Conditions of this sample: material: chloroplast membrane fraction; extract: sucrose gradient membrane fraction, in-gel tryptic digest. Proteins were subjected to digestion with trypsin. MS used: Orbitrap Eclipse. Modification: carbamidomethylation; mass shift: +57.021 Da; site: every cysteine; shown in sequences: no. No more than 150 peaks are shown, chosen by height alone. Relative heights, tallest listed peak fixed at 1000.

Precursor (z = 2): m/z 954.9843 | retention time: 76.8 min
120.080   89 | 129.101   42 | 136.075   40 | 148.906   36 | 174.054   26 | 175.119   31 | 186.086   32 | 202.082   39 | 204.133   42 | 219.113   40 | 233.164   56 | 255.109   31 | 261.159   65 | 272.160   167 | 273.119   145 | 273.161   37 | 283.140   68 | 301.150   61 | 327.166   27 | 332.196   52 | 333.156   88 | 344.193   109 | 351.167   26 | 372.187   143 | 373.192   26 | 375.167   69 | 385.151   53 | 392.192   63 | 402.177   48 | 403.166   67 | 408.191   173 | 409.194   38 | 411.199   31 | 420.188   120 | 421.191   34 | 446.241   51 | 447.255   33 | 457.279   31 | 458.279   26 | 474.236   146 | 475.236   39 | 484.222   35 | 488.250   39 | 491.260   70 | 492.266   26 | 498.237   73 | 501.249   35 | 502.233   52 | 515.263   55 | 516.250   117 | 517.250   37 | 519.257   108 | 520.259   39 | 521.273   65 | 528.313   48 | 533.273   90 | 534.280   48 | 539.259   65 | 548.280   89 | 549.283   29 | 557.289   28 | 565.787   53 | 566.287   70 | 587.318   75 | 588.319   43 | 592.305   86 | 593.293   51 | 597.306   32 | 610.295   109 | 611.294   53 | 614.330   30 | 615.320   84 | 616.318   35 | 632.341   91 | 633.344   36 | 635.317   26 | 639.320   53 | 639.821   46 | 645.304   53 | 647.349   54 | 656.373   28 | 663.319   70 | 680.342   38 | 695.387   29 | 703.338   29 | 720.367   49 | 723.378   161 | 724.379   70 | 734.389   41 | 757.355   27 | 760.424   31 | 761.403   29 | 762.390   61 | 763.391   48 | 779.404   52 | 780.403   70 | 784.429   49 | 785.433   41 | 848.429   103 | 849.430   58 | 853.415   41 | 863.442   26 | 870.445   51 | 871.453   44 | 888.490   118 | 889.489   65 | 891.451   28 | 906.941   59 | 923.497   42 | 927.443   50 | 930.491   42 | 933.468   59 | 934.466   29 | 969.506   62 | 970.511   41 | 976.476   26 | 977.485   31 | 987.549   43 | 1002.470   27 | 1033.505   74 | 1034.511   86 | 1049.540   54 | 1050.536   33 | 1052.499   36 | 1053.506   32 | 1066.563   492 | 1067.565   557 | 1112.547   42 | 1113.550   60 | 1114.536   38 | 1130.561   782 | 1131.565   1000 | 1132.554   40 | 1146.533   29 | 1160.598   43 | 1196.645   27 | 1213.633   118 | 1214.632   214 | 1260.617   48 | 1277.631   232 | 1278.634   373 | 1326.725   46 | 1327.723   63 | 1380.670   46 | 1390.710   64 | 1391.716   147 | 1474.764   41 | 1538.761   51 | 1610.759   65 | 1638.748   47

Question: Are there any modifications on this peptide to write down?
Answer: Yes. Reportable: oxidation on M17.

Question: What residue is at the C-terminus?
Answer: The residue is lysine (K).

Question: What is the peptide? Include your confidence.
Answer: {"VSNAFLFPGQGAQAIGM(+15.99)GK": 0.99}

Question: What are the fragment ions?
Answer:
- 120.080: immonium F
- 129.101: y_1-H2O
- 204.133: y_2
- 255.109: SNA-H2O internal
- 273.119: SNA internal
- 283.140: b_3-H2O
- 301.150: b_3
- 332.196: AFL internal
- 333.156: y_3-H2O
- 344.193: a_4
- 351.167: y_3
- 372.187: b_4
- 373.192: b_4 M+1
- 375.167: IGM(+15.99)G internal
- 408.191: y_4
- 409.194: y_4 M+1
- 411.199: PGQGA internal
- 420.188: SNAF internal
- 421.191: SNAF internal M+1
- 446.241: NAFL internal
- 457.279: y_5-CH4SO
- 491.260: a_5
- 492.266: a_5 M+1
- 501.249: b_5-H2O
- 502.233: b_5-NH3
- 519.257: b_5
- 520.259: b_5 M+1
- 521.273: y_5
- 528.313: y_6-CH4SO
- 539.259: PGQGAQ internal
- 565.787: y_12²⁺
- 566.287: y_12²⁺ M+1
- 592.305: y_6
- 614.330: b_6-H2O
- 615.320: b_6-NH3
- 616.318: b_6-NH3 M+1
- 632.341: b_6
- 633.344: b_6 M+1
- 639.320: y_13²⁺
- 639.821: y_13²⁺ M+1
- 656.373: y_7-CH4SO
- 703.338: y_7-NH3
- 720.367: y_7
- 761.403: b_7-H2O
- 762.390: b_7-NH3
- 763.391: b_7-NH3 M+1
- 779.404: b_7
- 784.429: y_9-CH4SO
- 785.433: y_9-CH4SO M+1
- 848.429: y_9
- 849.430: y_9 M+1
- 853.415: y_17-NH3²⁺
- 969.506: y_11-CH4SO
- 970.511: y_11-CH4SO M+1
- 976.476: y_10
- 977.485: y_10 M+1
- 1033.505: y_11
- 1034.511: y_11 M+1
- 1066.563: y_12-CH4SO
- 1067.565: y_12-CH4SO M+1
- 1113.550: y_12-NH3
- 1130.561: y_12
- 1131.565: y_12 M+1
- 1213.633: y_13-CH4SO
- 1260.617: y_13-NH3
- 1277.631: y_13
- 1390.710: y_14